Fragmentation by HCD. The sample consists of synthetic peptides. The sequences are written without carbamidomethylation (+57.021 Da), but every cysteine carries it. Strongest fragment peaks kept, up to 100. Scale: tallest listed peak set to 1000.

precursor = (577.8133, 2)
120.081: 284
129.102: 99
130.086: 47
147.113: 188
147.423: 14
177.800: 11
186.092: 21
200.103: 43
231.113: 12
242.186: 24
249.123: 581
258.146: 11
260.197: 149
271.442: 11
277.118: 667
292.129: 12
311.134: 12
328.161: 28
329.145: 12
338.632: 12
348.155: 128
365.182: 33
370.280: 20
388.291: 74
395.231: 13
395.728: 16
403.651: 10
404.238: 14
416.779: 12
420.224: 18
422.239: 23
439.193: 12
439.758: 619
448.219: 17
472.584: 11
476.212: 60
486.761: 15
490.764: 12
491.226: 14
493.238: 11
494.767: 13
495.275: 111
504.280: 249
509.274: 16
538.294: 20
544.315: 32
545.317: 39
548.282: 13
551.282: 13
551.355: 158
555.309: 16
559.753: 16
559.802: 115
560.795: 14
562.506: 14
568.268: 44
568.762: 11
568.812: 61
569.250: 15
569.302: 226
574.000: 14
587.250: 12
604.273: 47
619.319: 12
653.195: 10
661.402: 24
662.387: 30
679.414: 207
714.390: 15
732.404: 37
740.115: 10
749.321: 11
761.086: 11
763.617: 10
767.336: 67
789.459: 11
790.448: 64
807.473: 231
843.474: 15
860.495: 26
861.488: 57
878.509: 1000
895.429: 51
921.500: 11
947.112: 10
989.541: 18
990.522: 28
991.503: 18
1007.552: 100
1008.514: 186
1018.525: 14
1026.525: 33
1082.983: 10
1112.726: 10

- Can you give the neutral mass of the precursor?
  1153.612 Da = 2 × (m/z − 1.00728).

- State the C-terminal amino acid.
  K, lysine.

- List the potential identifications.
  FEAQQYKLK
ID confidence: almost certain, 99%
Also possible: -

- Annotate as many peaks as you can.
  [(120.081, "imm. F"), (129.102, "y1-18"), (130.086, "y1-17"), (147.113, "y1"), (200.103, "int. AQ"), (242.186, "y2-18"), (249.123, "a2"), (260.197, "y2"), (277.118, "b2"), (292.129, "int. QY"), (311.134, "int. EAQ-18"), (328.161, "int. AQQ"), (329.145, "int. EAQ"), (348.155, "b3"), (370.280, "y3-18"), (388.291, "y3"), (395.728, "y6-17^2"), (404.238, "y6^2"), (420.224, "int. QYK"), (439.758, "y7^2"), (448.219, "b7^2"), (476.212, "b4"), (491.226, "int. AQQY"), (495.275, "y8-18^2"), (504.280, "y8^2"), (548.282, "int. QQYK"), (551.355, "y4"), (568.812, "precursor-18^2"), (569.302, "precursor-17^2"), (587.250, "b5-17"), (604.273, "b5"), (662.387, "y5-17"), (679.414, "y5"), (749.321, "b6-18"), (767.336, "b6"), (790.448, "y6-17"), (807.473, "y6"), (861.488, "y7-17"), (878.509, "y7"), (895.429, "b7"), (989.541, "y8-18"), (1007.552, "y8"), (1008.514, "b8")]